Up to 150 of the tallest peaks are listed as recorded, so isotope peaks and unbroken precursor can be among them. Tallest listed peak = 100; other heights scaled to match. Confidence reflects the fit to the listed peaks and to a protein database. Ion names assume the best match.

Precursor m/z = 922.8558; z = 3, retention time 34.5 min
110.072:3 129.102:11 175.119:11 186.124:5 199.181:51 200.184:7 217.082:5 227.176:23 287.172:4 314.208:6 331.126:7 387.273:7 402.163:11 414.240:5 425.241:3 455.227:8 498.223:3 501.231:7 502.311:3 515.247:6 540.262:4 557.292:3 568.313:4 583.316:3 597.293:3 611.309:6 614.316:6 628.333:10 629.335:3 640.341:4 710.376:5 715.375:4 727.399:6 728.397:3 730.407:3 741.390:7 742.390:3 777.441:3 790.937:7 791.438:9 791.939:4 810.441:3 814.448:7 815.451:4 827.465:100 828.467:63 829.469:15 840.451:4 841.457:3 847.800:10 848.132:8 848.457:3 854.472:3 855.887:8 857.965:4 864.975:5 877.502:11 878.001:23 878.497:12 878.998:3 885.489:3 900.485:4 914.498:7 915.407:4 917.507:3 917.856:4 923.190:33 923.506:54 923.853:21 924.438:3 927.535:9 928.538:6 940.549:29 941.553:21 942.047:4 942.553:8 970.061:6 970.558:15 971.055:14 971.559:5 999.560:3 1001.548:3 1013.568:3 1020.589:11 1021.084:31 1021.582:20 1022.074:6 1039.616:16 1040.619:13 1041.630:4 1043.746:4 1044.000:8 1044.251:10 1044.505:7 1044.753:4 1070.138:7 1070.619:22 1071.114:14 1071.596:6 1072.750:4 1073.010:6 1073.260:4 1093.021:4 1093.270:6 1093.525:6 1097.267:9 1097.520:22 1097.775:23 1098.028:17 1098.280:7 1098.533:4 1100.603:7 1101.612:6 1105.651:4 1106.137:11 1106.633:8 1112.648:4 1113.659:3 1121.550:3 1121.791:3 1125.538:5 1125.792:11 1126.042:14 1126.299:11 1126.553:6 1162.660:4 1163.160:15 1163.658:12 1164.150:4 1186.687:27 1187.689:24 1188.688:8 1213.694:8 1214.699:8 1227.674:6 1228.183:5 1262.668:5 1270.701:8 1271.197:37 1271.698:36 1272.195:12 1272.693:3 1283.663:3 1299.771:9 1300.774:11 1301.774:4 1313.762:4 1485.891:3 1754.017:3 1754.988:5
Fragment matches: 175.119: y1 +R; 387.273: y3 +VI; 730.407: y6 +VED; 827.465: y7 +P; 414.240: y7++; 940.549: y8 +I; 1039.616: y9 +V; 1186.687: y10 +F; 1299.771: y11 +I; 1754.017: y16; 877.502: y16++; 970.061: y18++ +GK; 1020.589: y19++ +T; 1105.651: y21++ +AV; 1162.660: y22++ +N; 1270.701: y24++ +SE; 227.176: b2 +LI; 314.208: b3 +S; 557.292: b5 +EN; 628.333: b6 +A; 727.399: b7 +V; 1013.568: b10 +TGK; 790.937: b16++; 970.558: b19++ +FVI; 614.316: y5-NH3; 425.241: b4-H2O; 540.262: b5-NH3; 611.309: b6-NH3; 710.376: b7-NH3; 810.441: b8-H2O; 199.181: a2; 186.124: internal-GK; 217.082: internal-SE; 287.172: internal-TGK; 331.126: internal-SEN; 402.163: internal-SENA; 455.227: internal-PGDGK; 568.313: internal-PGDGKI; 200.184: a2 isotope; 629.335: b6 isotope; 728.397: b7 isotope; 791.438: b16++ isotope; 791.939: b16++ 2nd isotope; 828.467: y7 isotope; 829.469: y7 2nd isotope; 878.001: y16++ isotope; 878.497: y16++ 2nd isotope; 878.998: y16++ 3rd isotope; 941.553: y8 isotope; 942.553: y8 2nd isotope; 971.055: b19++ isotope; 971.559: b19++ 2nd isotope; 1040.619: y9 isotope; 1041.630: y9 2nd isotope; 1187.689: y10 isotope; 1188.688: y10 2nd isotope; 1300.774: y11 isotope; 1301.774: y11 2nd isotope
Putative peptide: LISENAVTGKPGDGKIFVIPVEDVIR
Est. probability: 99%
Modifications: none | Elemental formula: C125H208N32O38 | Mass error: +4.6 ppm | Explained intensity: 47% | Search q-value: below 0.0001 | Protein: Nitrogen regulatory protein P-II (glnB, Q6M151) | Protein positions: 76-101 | Species: Methanococcus maripaludis | Order taken from the database: G9-K10, P11-K15, V21-D23, V24-I25

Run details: Organisms in this study: Nitratidesulfovibrio vulgaris str. Hildenborough and Methanococcus maripaludis S2. Experimental condition: treatment: monoculture; material: whole cells; medium: CCMA medium, anaerobic, 37 °C; time: stationary phase. Protein cleavage by trypsin. The fragmentation method was HCD, and the measurements were made on Orbitrap Exploris 480.